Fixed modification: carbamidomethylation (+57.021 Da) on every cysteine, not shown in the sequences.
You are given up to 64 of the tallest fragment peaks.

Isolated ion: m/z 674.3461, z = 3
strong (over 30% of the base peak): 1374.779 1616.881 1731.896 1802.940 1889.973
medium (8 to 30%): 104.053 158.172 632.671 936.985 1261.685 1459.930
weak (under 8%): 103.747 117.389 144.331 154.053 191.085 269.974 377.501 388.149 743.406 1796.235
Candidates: {"MSADNQLQVIFITNDRR": "90%"}
Modifications: none; Chemical formula: C85H141N27O28S; Precursor mass error: +0.2 ppm; Backbone bonds with an ion: 6 of 16; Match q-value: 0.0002; Source protein: Exosome complex exonuclease RRP44 (DIS3, Q9Y2L1); Protein positions: 163-179; Taxon: Homo sapiens; Neutral mass: 2020.016 Da
Fragment ions: y16+ (1889.973), y15+ (1802.940), y13+ (1616.881), y11+ (1374.779), y14+ (1731.896), M immonium (104.053), y10+ (1261.685), y16-NH3++ (936.985), y12-NH3++ (743.406), a2+ (191.085)

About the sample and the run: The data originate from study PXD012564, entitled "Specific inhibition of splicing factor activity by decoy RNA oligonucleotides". Sample species: Homo sapiens. Experimental condition: strain: HEK293; material: nuclear extract; extract: biotinylated RNA oligonucleotide pull-down. Proteins were cut into peptides with trypsin. Mass spectrometer: Q Exactive. Processing: isotope clusters collapsed and converted to charge 1; other peaks left as measured.